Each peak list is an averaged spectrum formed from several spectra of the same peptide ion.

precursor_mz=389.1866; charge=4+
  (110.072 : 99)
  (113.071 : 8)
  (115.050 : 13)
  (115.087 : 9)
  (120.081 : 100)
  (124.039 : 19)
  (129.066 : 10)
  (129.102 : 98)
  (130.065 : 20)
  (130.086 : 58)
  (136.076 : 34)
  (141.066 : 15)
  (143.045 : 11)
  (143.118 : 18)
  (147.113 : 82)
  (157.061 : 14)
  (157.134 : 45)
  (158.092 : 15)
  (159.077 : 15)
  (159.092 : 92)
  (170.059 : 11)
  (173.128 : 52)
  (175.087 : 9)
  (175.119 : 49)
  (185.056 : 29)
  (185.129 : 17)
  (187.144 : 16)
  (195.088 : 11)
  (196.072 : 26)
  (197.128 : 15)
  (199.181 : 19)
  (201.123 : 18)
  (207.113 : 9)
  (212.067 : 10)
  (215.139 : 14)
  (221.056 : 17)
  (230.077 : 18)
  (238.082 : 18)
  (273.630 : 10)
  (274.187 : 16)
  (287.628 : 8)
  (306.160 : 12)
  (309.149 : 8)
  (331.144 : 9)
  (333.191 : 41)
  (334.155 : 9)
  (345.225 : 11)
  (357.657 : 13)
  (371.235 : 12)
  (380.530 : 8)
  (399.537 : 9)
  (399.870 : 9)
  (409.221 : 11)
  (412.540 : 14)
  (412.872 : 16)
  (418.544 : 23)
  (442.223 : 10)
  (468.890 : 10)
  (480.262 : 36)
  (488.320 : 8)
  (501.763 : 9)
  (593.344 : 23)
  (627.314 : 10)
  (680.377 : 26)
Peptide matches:
1. N[Deamidated]NAGGHANHSLFWK	low
2. NN[Deamidated]AGGHANHSLFWK	low
Too few site-determining ions to place the modification firmly.
Protein: Superoxide dismutase [Mn] (sodA, P00448)
Location: 74-87
Taxon: Escherichia coli
Peak identities, taking the likeliest candidate: 110.072 (immonium H), 115.050 (internal GG), 120.081 (immonium F), 129.066 (internal AG), 129.102 (y1-H2O), 130.086 (y1-NH3), 147.113 (y1), 159.092 (immonium W), 173.128 (internal SL-CO), 195.088 (internal GH), 201.123 (internal SL), 212.067 (b2-H2O), 230.077 (b2), 306.160 (internal FW-CO), 333.191 (y2), 334.155 (internal FW), 380.530 (y9+++), 399.537 (y10+++), 399.870 (y10+++ M+1), 409.221 (y6++), 418.544 (y11+++), 442.223 (y12+++), 480.262 (y3), 501.763 (y8++), 593.344 (y4), 627.314 (y11++), 680.377 (y5)

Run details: This sample is of Escherichia coli origin. The spectra were recorded with HCD fragmentation.